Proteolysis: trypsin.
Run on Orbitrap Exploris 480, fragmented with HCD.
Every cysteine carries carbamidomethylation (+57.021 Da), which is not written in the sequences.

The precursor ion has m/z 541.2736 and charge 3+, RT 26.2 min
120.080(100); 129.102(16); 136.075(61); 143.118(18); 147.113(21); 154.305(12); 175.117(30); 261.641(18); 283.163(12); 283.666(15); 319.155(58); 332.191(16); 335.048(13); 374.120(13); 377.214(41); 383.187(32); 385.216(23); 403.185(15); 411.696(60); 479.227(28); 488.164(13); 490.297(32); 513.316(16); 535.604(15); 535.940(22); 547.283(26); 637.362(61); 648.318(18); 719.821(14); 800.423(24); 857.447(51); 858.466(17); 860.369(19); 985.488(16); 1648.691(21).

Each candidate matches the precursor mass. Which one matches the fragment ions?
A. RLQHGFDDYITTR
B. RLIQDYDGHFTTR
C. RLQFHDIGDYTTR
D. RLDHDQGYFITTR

Chosen: D (RLDHDQGYFITTR).

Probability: 99%
Ion assignments:
120.080,imm(F)
136.075,imm(Y)
175.117,y1
261.641,b4++
319.155,b5++
377.214,y3
383.187,b6++
385.216,b3
403.185,b7-NH3++
411.696,b7++
490.297,y4
535.604,prec-NH3+++
535.940,prec-NH3+++ isotope
637.362,y5
800.423,y6
857.447,y7
985.488,y8